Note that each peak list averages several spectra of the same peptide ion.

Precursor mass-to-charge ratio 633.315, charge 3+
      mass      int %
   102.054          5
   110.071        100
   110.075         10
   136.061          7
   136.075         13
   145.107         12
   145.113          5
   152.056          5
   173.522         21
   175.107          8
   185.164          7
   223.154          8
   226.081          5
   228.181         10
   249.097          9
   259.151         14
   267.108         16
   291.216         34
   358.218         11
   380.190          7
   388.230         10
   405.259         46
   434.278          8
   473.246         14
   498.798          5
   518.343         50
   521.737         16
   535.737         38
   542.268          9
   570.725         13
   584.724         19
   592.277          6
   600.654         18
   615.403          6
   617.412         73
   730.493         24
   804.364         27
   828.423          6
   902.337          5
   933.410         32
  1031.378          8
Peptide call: [iTRAQ4plex]-NVDS[Phospho]FDEHIVINK[iTRAQ4plex]
Match probability: 99%
Modified residues: an iTRAQ 4-plex tag on the N-terminus, phosphorylation on S4 and an iTRAQ 4-plex tag on K13 | Chemical formula: C75[13C]6H129N20[15N]2O28P | Calculated mass: 1896.9226 Da | Share of listed intensity explained: 81%
Matched peaks:
ion	m/z
y1	291.22
y2	405.26
y3	518.34
y4	617.41
y5	730.49
y6++	434.28
y7++	498.80
b1	259.15
b2	358.22
b3	473.25
b6	902.34
b7	1031.38
b8++	584.72
b12++	804.36
y2-NH3	388.23
b4-H3PO4	542.27
b7-H3PO4	933.41
b8-H3PO4++	535.74
b9-H3PO4++	592.28
p-H3PO4+++	600.65
internal EH-H2O	249.10
internal EH	267.11
internal EHI	380.19
immonium E	102.05
immonium H	110.07
cleaved tag	145.11

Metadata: The specimen is from Plasmodium falciparum. How were the ions fragmented? By HCD.